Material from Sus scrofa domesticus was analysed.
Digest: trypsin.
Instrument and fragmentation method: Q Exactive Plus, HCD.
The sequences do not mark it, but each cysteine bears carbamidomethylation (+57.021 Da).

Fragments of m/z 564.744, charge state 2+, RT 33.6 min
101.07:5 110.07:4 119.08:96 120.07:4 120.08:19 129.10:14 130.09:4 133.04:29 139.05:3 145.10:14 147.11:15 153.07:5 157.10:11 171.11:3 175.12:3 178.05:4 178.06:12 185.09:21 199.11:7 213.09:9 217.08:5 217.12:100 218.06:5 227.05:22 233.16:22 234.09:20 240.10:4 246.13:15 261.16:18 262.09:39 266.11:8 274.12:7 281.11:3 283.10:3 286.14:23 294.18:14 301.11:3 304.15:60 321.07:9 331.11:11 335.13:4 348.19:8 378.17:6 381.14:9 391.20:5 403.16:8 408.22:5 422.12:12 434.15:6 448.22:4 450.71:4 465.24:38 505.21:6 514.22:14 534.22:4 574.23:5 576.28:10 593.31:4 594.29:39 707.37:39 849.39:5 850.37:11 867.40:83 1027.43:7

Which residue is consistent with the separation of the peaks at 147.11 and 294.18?
Gap: 147.07 | Match: phenylalanine (F) | Residue mass: 147.07

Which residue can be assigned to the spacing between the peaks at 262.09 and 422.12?
Measured gap 160.03 versus residue mass 160.03: a match to cysteine (C) with carbamidomethylation.

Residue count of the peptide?
9 residues long.

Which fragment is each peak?
Imm-F at 120.08; y1-H2O at 129.10; y1-NH3 at 130.09; Imm-C(cam) at 133.04; y1 at 147.11; a2 at 234.09; b2 at 262.09; int EGN-H2O at 283.10; y2 at 294.18; int EGN at 301.11; y3-NH3 at 391.20; int CLE at 403.16; y3 at 408.22; b3 at 422.12; int CCL at 434.15; y4-NH3 at 448.22; y4 at 465.24; y8-H2O(2+) at 505.21; y8(2+) at 514.22; y5-H2O at 576.28; y5 at 594.29; y6 at 707.37; y7-H2O at 849.39; y7-NH3 at 850.37; y7 at 867.40; y8 at 1027.43

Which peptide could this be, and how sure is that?
TCCLEGNFK
Estimated probability: 99%

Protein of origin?
Voltage-dependent calcium channel gamma-2 subunit (CACNG2, A0A4X1U4N8), residues 66 to 74; the same sequence is also encoded elsewhere (other genes: 1).